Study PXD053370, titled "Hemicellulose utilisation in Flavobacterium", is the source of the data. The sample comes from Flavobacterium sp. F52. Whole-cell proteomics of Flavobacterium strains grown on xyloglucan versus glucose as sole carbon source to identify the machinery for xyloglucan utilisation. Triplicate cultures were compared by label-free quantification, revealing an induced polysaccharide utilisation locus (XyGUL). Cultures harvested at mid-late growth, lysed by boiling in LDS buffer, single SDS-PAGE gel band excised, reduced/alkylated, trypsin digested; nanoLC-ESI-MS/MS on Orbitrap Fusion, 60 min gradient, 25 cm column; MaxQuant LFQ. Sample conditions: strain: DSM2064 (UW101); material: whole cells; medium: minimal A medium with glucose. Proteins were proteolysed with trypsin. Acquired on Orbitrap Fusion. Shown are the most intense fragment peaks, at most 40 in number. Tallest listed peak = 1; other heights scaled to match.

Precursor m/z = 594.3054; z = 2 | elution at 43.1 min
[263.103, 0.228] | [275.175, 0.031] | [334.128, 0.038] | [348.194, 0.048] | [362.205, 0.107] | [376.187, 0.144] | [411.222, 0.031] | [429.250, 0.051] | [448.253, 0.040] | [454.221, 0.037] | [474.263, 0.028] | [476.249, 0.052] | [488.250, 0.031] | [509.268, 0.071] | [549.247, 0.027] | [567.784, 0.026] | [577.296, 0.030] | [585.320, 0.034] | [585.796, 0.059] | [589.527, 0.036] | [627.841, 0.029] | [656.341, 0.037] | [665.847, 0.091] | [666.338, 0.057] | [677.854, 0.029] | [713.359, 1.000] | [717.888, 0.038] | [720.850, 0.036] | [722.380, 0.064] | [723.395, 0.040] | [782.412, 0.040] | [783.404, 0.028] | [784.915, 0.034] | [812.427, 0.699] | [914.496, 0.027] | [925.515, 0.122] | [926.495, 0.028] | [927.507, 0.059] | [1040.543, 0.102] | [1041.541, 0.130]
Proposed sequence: FDIVGFFSQK
Estimated confidence: near certain
Precursor error: -5.1 ppm | Share of listed intensity explained: 72% | Cleavages seen: 8 of 9 | Observed mass: 1186.596 Da | Order not fixed by the main ion series: Q9-K10
Peaks accounted for:
m/z 275.175: y(2)
m/z 362.205: y(3)
m/z 509.268: y(4)
m/z 656.341: y(5)
m/z 713.359: y(6)
m/z 812.427: y(7)
m/z 925.515: y(8)
m/z 1040.543: y(9)
m/z 263.103: b(2)
m/z 376.187: b(3)
m/z 348.194: a(3)
m/z 585.796: precursor-NH3^2+
m/z 1041.541: y(9) iso1